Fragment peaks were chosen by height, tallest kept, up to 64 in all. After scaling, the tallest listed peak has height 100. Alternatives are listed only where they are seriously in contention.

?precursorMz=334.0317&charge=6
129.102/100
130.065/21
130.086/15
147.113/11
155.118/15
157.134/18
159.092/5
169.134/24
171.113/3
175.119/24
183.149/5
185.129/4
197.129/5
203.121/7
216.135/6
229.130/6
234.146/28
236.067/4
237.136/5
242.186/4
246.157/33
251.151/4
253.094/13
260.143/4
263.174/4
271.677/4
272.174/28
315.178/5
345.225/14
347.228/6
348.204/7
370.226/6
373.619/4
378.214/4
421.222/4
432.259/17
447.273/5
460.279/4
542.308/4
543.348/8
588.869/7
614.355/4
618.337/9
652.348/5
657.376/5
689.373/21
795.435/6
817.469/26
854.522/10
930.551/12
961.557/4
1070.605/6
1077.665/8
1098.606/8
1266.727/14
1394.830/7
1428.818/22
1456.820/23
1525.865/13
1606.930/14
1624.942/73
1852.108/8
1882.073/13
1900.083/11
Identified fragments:
mz,ion
129.10,y1-H2O
130.09,y1-NH3
147.11,y1
203.12,a2
216.14,y2-H2O
234.15,y2
263.17,y5-H2O 2+
347.23,y3
348.20,internal-PLH
447.27,internal-PLHV
543.35,y5
689.37,b6-NH3
795.44,y7
1428.82,a13
1456.82,b13
1882.07,y17-H2O
1900.08,y17
Best hit: VMKPLHVKGTIDHPVLSK
Estimated probability: 90%
Other possibilities: none close
Modifications: none; Intensity explained: 36%; Bonds covered: 6 of 17; Stretches of unproven order: M2-I11, D12-H13, P14-V15
Likely co-fragmented peptide: ALKAWSVAR, charge 3, m/z 334.53; its peaks: y1 175.12, b2 185.13, y2 246.16, y3 345.23, y4 432.26, y5 618.34, y7 817.47, y8 930.55

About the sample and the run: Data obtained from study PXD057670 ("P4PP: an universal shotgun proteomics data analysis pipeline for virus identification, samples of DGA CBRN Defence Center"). Sample conditions: strain: Vero; material: cell culture supernatant; extract: SP3 bead-based trypsin digest. Digestion of the proteins employed trypsin. MS used: Q Exactive.